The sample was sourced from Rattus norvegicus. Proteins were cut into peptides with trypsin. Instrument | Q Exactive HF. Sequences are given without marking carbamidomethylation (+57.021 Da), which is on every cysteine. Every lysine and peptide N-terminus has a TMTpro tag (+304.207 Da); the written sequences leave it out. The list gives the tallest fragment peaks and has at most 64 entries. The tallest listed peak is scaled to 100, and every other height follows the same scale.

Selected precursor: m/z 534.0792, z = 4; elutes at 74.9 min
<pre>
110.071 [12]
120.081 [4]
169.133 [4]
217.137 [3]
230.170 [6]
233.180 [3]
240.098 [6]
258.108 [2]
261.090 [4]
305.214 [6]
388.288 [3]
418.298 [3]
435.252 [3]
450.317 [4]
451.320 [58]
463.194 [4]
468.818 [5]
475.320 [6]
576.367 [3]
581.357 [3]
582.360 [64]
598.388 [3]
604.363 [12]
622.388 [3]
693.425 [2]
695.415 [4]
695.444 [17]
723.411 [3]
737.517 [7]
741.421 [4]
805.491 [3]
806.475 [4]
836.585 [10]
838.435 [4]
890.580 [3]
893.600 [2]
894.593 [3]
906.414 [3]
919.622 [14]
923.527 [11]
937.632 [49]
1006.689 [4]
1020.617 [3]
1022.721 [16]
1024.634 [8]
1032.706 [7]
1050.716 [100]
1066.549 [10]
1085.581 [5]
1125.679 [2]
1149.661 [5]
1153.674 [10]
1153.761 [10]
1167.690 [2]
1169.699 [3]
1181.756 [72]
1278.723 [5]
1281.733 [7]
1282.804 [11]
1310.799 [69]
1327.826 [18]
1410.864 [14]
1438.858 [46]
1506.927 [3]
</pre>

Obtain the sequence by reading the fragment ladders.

Precursor m/z = 534.0792, charge = 4+, neutral mass = 2132.288 Da.

y series, C-terminal end first, starting from the mass of water plus a proton (19.018):
y1 451.320: +432.302 = K(+304.21)
y2 582.360: +131.040 = M
y3 695.444: +113.084 = L/I
How far from the last y ion to MH+? 1437.85 = an unassigned stretch

b series, reading in from the N-terminus, initial value a proton (1.007):
b1 737.517: +736.510 = K(+304.21) with the terminal +304.21
b2 836.585: +99.068 = V
b3 937.632: +101.047 = T
b4 1050.716: +113.084 = L/I
b5 1181.756: +131.040 = M
b6 1310.799: +129.043 = E
b7 1438.858: +128.059 = Q
Delta mass, final b ion to full peptide (MH+ minus water): 676.43 = an unassigned stretch

Result: KVTLMEQLMK, 2132.288 Da (calculated). The steps do not tell L from I, so the letters chosen there are not shown by the ladders.

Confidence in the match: confident, 99%
Fragment matches: 240.098 int. EQ-18 | 258.108 int. EQ | 261.090 int. ME | 305.214 whole tag | 451.320 y1 | 582.360 y2 | 695.444 y3 | 737.517 b1 | 805.491 y4-18 | 806.475 y4-17 | 836.585 b2 | 919.622 b3-18 | 937.632 b3 | 1022.721 a4 | 1032.706 b4-18 | 1050.716 b4 | 1153.761 a5 | 1181.756 b5 | 1282.804 a6 | 1310.799 b6 | 1410.864 a7 | 1438.858 b7